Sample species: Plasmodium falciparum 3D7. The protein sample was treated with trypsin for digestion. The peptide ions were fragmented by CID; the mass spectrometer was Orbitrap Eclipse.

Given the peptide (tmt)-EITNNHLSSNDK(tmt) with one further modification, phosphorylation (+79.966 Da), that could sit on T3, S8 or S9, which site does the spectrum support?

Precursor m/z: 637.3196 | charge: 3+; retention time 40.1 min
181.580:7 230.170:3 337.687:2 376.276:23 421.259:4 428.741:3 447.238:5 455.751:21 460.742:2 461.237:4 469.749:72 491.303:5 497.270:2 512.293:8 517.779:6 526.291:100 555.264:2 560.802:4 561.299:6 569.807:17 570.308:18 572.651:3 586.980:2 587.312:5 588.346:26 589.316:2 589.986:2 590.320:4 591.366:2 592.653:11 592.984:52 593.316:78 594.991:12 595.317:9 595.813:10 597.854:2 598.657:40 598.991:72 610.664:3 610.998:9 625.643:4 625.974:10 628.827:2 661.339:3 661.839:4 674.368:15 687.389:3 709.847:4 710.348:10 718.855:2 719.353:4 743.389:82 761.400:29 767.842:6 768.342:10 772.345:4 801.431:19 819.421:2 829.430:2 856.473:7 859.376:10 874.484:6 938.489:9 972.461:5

Assigned site S9: (tmt)-EITNNHLSS(ph)NDK(tmt). Take b8++ at 569.807 and y4+ at 772.345: this evidence fits S9 and not S8. On the basis of b6++ at 469.749, b7++ at 526.291 and b5+ at 801.431, the site that fits is S9, not T3.

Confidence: near certain, 98%
Assigned peaks: 230.17: whole tag; 337.69: y4-H3PO4++; 376.28: y1+; 460.74: b6-H2O++; 461.24: b6-NH3++; 469.75: b6++; 491.30: y2+; 517.78: b7-NH3++; 526.29: b7++; 555.26: y7++; 560.80: b8-H2O++; 561.30: b8-NH3++; 569.81: b8++; 570.31: b8++ iso1; 661.34: b10-H3PO4++; 661.84: b10-H3PO4++ iso1; 674.37: y4-H3PO4+; 687.39: b4+; 718.86: b11-H3PO4++; 761.40: y5-H3PO4+; 767.84: b11++; 768.34: b11++ iso1; 772.35: y4+; 801.43: b5+; 859.38: y5+; 874.48: y6-H3PO4+; 938.49: b6+; 972.46: y6+